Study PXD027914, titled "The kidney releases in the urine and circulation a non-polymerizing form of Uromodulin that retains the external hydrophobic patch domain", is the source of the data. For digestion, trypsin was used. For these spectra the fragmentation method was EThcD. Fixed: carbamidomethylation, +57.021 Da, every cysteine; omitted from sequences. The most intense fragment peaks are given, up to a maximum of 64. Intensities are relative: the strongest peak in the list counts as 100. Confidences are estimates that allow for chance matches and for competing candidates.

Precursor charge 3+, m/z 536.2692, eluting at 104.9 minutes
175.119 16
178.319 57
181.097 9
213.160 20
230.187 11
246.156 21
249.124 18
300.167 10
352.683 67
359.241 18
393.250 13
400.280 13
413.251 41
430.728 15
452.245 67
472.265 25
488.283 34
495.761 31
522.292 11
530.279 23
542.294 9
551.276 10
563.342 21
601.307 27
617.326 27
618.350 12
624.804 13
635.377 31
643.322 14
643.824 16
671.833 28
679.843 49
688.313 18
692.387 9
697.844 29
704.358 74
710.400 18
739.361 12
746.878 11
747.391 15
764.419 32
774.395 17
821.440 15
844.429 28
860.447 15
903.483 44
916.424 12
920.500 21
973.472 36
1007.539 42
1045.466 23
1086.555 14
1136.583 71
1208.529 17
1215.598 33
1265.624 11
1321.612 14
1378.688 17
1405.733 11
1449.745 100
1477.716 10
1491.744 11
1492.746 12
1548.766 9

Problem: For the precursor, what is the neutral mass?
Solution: Applying (m/z − 1.00728) × 3 yields 1605.786 Da.

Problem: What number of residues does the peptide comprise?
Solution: It contains 13 residues.

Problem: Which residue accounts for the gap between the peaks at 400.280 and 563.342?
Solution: Difference 163.062, in line with tyrosine (Y) (residue mass 163.063).

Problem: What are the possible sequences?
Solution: TFGFMSDIEYLRK
Confidence: confident
Close rivals: none

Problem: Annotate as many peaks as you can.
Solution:
| m/z | ion |
|---|---|
| 249.124 | b2 |
| 400.280 | z3 |
| 563.342 | z4 |
| 643.322 | z10++ |
| 643.824 | z10++ M+1 |
| 671.833 | z11++ |
| 679.843 | y11++ |
| 688.313 | c6 |
| 692.387 | z5 |
| 739.361 | c12++ |
| 916.424 | c8 |
| 920.500 | z7 |
| 1045.466 | c9 |
| 1136.583 | y9-H2O |
| 1208.529 | c10 |
| 1321.612 | c11 |
| 1477.716 | c12 |
Looks chimeric with: VLYEIEGVSEELAR [z=3] - y1 175.119, b2 213.160, y2 246.156, y3 359.241, y4 488.283, y5 617.326, b5 618.350, y6 704.358, b6 747.391, y8 860.447, b8 903.483